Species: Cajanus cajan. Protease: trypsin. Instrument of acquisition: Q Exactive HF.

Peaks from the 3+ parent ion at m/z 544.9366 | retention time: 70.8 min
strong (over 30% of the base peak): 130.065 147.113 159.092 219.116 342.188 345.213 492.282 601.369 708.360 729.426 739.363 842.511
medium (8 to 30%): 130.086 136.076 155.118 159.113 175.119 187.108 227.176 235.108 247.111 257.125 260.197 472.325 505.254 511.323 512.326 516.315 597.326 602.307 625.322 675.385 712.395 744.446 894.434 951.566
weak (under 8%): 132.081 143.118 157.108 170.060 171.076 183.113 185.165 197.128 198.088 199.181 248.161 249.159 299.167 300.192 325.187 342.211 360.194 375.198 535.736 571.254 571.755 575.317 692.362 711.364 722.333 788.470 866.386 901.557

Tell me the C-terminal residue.
Lysine [K].

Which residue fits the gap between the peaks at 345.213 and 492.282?
The gap is 147.069, which matches phenylalanine (F), residue mass 147.068.

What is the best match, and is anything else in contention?
- RQGPWNWSEFPTK (prob. 0.99)

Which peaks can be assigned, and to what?
y(1)-NH3	130.086
y(1)	147.113
imm(W)	159.092
y(2)	248.161
b(3)	342.188
y(3)	345.213
y(4)	492.282
a(5)	597.326
b(5)	625.322
y(6)	708.360
a(6)	711.364
b(6)-NH3	722.333
b(6)	739.363
y(7)	894.434

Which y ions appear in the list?
y1, y2, y3, y4, y6 and y7.